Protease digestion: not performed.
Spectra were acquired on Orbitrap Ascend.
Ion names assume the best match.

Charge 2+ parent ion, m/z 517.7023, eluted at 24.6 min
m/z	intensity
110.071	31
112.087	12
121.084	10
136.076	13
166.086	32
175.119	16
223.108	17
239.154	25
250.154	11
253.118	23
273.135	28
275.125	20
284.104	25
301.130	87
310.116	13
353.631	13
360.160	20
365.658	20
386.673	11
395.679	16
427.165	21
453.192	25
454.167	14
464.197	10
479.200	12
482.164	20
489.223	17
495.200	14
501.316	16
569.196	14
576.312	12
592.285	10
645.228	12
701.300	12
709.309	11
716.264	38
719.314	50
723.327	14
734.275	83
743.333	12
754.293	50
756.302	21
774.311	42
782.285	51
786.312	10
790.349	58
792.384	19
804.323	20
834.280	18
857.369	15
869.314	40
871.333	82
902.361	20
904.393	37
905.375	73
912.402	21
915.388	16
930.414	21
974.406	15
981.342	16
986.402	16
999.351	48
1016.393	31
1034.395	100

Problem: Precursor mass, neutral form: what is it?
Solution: The expression (m/z − 1.00728) × 2 evaluates to 1033.390 Da.

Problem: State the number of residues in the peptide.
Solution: Residue count: 9.

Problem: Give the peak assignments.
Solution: 166.086 y1 | 253.118 y2 | 734.275 y7 | 871.333 y8 | 301.130 b2 | 645.228 b6 | 782.285 b7 | 869.314 b8 | 716.264 y7-H2O | 427.165 y8-H2O++ | 273.135 a2 | 754.293 a7 | 1034.395 precursor | 310.116 internal HGD | 110.071 immonium H | 136.076 immonium Y

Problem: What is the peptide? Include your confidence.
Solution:
  YHGDDGHSF | 0.99
Apparently also in the isolation window: HHVDTEANI (2+, m/z 518.25): 275.125 b2 | 489.223 b4 | 719.314 b6 | 790.349 b7 | 904.393 b8